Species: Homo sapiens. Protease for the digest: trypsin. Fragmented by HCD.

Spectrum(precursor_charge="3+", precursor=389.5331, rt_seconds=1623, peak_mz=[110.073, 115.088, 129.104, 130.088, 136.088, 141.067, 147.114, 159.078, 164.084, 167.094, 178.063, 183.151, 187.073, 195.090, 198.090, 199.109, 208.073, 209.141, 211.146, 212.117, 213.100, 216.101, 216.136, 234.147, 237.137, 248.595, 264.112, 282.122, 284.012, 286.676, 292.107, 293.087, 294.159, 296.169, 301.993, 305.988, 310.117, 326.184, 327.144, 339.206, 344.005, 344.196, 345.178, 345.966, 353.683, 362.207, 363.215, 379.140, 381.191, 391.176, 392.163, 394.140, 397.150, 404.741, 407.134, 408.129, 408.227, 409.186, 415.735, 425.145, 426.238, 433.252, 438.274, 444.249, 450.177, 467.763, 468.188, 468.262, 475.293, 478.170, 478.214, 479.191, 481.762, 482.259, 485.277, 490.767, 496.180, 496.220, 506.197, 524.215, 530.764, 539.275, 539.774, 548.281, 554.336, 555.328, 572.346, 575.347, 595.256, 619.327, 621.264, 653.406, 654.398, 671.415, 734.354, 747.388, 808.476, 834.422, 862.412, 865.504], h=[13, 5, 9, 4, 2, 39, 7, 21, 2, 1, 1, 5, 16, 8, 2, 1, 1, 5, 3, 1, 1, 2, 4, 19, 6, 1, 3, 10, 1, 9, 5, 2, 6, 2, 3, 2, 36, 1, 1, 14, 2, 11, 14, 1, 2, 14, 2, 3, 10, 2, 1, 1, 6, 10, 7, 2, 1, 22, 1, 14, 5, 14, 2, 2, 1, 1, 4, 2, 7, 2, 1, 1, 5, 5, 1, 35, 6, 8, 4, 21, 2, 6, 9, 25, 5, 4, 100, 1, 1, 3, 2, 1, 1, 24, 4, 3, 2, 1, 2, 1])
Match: ADN(deam)GHVPIQSK 0.99
Modified residues: deamidation on N3; Molecular formula: C49H79N15O18; Mass error: +4.0 ppm; Intensity explained: 72%; Bond coverage: 10 of 10; Protein match: Fc receptor-like protein 2 (FCRL2, Q96LA5); Position in protein: 277-287; Species: Homo sapiens; Precursor neutral mass: 1165.577 Da
Fragment annotation: 147.114 [y1 +K]; 234.147 [y2 +S]; 362.207 [y3 +Q]; 475.293 [y4 +I]; 572.346 [y5 +P]; 286.676 [y5²⁺]; 671.415 [y6 +V]; 808.476 [y7 +H]; 404.741 [y7²⁺]; 865.504 [y8 +G]; 433.252 [y8²⁺]; 490.767 [y9²⁺ +N(deam)]; 548.281 [y10²⁺ +D]; 187.073 [b2 +AD]; 496.180 [b5 +N(deam)GH]; 248.595 [b5²⁺]; 595.256 [b6 +V]; 129.104 [y1-H2O]; 130.088 [y1-NH3]; 216.136 [y2-H2O]; 344.196 [y3-H2O]; 345.178 [y3-NH3]; 554.336 [y5-H2O]; 653.406 [y6-H2O]; 481.762 [y9-H2O²⁺]; 539.275 [y10-H2O²⁺]; 478.170 [b5-H2O]; 159.078 [a2]; 468.188 [a5]; 167.094 [internal-GH-CO]; 183.151 [internal-PI-CO]; 195.090 [internal-GH]; 198.090 [internal-QS-H2O]; 209.141 [internal-HV-CO]; 211.146 [internal-PI]; 216.101 [internal-QS]; 237.137 [internal-HV]; 294.159 [internal-GHV]; 310.117 [internal-N(deam)GH]; 339.206 [internal-PIQ]; 409.186 [internal-N(deam)GHV]; 425.145 [internal-DN(deam)GH]; 426.238 [internal-PIQS]; 438.274 [internal-VPIQ]; 110.073 [imm H]; 482.259 [y9-H2O²⁺ 13C]